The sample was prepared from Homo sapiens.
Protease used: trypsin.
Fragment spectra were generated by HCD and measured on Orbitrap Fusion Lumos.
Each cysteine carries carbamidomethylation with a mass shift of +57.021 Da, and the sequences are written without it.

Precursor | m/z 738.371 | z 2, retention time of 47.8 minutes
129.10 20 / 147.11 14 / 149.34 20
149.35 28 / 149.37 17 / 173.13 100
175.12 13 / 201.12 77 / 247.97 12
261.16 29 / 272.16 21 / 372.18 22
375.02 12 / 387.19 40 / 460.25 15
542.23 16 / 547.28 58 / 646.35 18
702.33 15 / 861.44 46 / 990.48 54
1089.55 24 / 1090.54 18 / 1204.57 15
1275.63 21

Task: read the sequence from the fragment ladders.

For the precursor at m/z 738.371 in charge state 2+, the neutral mass is 1474.727 Da.

y ions read from the C-terminal end; the starting point is water plus a proton (19.018):
y1 147.11: +128.09 = K
y2 261.16: +114.05 = N
y4 460.25: +199.09 = possibly A + Q (order not shown)
y5 547.28: +87.03 = S
y6 646.35: +99.07 = V
y8 861.44: +215.09 = possibly N + T, or Q + S (order not shown)
y9 990.48: +129.04 = E
y10 1089.55: +99.07 = V
y11 1204.57: +115.02 = D
From the end of the y ladder to the whole peptide (MH+): 271.16 = a gap, left open

b ions, from the N-terminus, starting at a proton (1.007):
b2 201.12: +200.11 = possibly L/I + S, or T + V (order not shown)
b3 272.16: +71.04 = A
b4 387.19: +115.03 = D
b ion 702.33: +315.14 = possibly E + W (order not shown)

Joining the ladders at b 702.33 and y 861.44: 87.03 = S
Joining the ladders at b 702.33 and y 646.35: 128.06 = Q

Result: [gap 200.11]ADVESQVS[gap 199.09]NK, incomplete where a mass is shown.

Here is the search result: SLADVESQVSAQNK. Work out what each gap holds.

Gap 200.11 -> SL (200.116)
Gap 199.09 -> AQ (199.096)
The whole peptide comes to 1474.726 Da, against 1474.727 measured.

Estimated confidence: firm
Peak annotations: a2 (173.13), b2 (201.12), y5 (547.28), y9 (990.48), y8 (861.44), b4 (387.19), y2 (261.16), y10 (1089.55), y3-NH3 (372.18), b3 (272.16), y12 (1275.63), y1-H2O (129.10), y6 (646.35), b7 (702.33), y4 (460.25), y11 (1204.57), y1 (147.11)